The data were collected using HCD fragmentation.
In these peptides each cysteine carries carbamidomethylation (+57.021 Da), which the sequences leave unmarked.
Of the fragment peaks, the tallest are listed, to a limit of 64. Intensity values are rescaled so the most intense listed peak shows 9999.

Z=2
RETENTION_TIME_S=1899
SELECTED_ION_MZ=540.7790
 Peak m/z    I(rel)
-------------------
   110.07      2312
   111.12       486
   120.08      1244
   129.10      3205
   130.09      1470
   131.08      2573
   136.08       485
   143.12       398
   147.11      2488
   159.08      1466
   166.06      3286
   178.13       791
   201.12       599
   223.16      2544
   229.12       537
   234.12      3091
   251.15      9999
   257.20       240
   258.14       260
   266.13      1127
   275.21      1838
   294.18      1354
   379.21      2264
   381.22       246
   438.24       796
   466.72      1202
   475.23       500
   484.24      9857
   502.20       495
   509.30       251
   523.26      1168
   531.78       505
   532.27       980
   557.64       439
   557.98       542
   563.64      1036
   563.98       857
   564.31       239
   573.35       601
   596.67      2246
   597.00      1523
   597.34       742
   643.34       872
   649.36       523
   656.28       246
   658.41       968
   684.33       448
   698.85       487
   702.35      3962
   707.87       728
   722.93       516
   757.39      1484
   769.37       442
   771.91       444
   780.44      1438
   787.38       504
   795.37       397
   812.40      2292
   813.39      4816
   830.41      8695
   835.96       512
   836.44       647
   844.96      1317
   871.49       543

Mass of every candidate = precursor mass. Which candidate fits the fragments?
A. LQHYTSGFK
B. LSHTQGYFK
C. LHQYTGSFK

Option: C; peptide: LHQYTGSFK. The number of matched b and y ions is 7 for A, 5 for B and 10 for C.

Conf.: 0.99
Labelled peaks:
mz,ion
147.11,y1
294.18,y2
381.22,y3
438.24,y4
702.35,y6
830.41,y7
484.24,y8^2
251.15,b2
379.21,b3
787.38,b7
129.10,y1-H2O
130.09,y1-NH3
812.40,y7-H2O
813.39,y7-NH3
475.23,y8-H2O^2
769.37,b7-H2O
223.16,a2
531.78,parent-H2O^2
532.27,parent-NH3^2
131.08,internal TG-CO
159.08,internal TG
266.13,internal HQ
110.07,Imm-H
120.08,Imm-F
136.08,Imm-Y